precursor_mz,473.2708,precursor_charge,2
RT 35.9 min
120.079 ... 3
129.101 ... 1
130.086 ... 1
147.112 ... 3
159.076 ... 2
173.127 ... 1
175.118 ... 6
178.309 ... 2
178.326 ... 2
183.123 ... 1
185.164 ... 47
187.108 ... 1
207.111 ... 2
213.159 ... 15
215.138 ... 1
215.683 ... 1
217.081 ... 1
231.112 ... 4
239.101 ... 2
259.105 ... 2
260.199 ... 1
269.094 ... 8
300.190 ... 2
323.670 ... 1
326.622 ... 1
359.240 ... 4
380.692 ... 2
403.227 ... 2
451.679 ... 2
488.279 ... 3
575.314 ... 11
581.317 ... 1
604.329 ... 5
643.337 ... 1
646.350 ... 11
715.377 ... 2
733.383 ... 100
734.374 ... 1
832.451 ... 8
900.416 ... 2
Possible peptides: {"LVSASEALR": "very strong"}
Modified residues: none
Chemical formula: C40H72N12O14
Theoretical neutral mass: 944.5291 Da
Mass error: -2.2 ppm
Neutral mass: 944.527 Da
Stretches of unproven order: A7-L8
Assignments: SA internal = 159.076, y1 = 175.118, a2 = 185.164, VS internal = 187.108, b2 = 213.159, SE internal = 217.081, b3 = 300.190, y3 = 359.240, y4 = 488.279, y5 = 575.314, y6 = 646.350, y7-18 = 715.377, y7 = 733.383, y8 = 832.451

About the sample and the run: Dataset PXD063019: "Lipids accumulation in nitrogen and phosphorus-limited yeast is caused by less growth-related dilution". Organisms in this study: Yarrowia lipolytica and Rhodotorula toruloides. Experimental condition: strain: IFO0880; material: cells; method: label-free data-dependent acquisition, Orbitrap Fusion Lumos. Digested with trypsin. Fragmentation | HCD.